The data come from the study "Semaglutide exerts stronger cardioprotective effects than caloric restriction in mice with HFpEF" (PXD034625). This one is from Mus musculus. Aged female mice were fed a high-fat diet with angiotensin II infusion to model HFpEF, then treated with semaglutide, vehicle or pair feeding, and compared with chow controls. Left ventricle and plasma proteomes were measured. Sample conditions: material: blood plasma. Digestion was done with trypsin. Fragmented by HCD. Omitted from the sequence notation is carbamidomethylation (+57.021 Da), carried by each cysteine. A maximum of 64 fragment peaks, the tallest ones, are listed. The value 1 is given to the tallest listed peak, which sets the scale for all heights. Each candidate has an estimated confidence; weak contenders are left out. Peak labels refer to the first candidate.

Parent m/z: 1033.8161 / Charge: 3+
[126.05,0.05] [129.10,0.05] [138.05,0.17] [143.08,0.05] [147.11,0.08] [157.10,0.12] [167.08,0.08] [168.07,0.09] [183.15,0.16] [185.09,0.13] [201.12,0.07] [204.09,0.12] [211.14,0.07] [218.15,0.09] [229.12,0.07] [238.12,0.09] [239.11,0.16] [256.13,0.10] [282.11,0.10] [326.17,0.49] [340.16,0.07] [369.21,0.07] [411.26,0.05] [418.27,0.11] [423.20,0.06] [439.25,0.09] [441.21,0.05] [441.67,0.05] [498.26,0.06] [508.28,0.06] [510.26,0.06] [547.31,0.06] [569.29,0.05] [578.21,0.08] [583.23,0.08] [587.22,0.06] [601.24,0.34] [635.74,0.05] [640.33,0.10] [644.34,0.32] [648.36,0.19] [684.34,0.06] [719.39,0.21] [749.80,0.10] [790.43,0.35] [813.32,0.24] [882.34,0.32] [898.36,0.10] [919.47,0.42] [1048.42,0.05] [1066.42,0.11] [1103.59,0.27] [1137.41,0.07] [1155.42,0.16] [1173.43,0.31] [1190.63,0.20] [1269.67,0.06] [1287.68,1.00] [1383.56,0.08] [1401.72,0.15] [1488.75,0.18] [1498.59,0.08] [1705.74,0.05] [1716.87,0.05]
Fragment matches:
1287.68: y13
326.17: internal PID
919.47: y9
790.43: y8
601.24: b5
644.34: y13^2+
1173.43: b10
1103.59: y11
813.32: b7
719.39: y7
1190.63: y12
648.36: y6
1488.75: y15
183.15: internal PI-CO
1155.42: b10-H2O
239.11: b2
1401.72: y14
185.09: internal SP
157.10: internal SP-CO
418.27: y4
898.36: b16-NH3^2+
256.13: internal PSA
749.80: b13^2+
640.33: internal PIDLSN
218.15: y2
439.25: internal PIDL
238.12: internal PSA-H2O
147.11: y1
578.21: b10-H2O^2+
1498.59: b13
583.23: b5-H2O
1383.56: b12
167.08: internal SP-H2O
369.21: internal PSAL
229.12: internal ID
340.16: b3
211.14: internal PI
201.12: y2-NH3
547.31: y5
498.26: internal PSALE
1269.67: y13-H2O
587.22: b10^2+
423.20: b4-H2O
441.21: b4
1716.87: y17
129.10: y1-H2O
635.74: b11^2+
569.29: internal PSALEA
Best match: THTTCPDCP(+15.99)SPIDLSNPSALEAATESLAK [moderate]
Neutral mass: 3098.426 Da